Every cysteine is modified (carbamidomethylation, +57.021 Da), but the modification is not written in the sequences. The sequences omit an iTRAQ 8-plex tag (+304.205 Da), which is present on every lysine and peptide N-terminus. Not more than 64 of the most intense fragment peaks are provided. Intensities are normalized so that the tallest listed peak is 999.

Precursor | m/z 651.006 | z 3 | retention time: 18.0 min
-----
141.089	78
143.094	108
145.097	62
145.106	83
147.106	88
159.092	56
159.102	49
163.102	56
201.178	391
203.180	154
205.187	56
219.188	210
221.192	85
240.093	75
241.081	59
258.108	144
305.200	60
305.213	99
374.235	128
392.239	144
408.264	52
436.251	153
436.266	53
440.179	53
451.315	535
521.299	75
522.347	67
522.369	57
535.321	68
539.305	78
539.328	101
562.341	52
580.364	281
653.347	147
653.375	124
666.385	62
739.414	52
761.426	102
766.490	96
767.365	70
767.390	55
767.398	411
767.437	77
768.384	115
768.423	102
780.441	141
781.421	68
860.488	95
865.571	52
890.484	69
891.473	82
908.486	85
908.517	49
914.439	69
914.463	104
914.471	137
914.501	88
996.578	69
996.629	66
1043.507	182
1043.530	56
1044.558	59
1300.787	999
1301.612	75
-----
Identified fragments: y1 = 451.315 | y2 = 580.364 | y4 = 780.441 | y5 = 908.486 | b1 = 392.239 | b2 = 539.305 | b3 = 653.347 | b4 = 767.398 | b5 = 914.471 | b6 = 1043.507 | y2-H2O = 562.341 | y5-H2O = 890.484 | y5-NH3 = 891.473 | b2-H2O = 521.299 | intact tag = 305.213
Candidate sequences:
1. SFNNFEQEAEK	secure, 99%
Matched intensity: 32%
Bonds covered: 9 of 10
Source protein: Legume lectin domain-containing protein (Ahy_A09g041451, A0A445BCT0)
Residues: 31-41
Precursor neutral mass: 1949.996 Da

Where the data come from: Species of origin: Arachis hypogaea. Conditions of this sample: run type: fraction series; material: shell; extract: high-pH reversed-phase peptide fraction; itraq channels: mixed treatment conditions. Proteins were subjected to digestion with trypsin. Source instrument: TripleTOF 5600.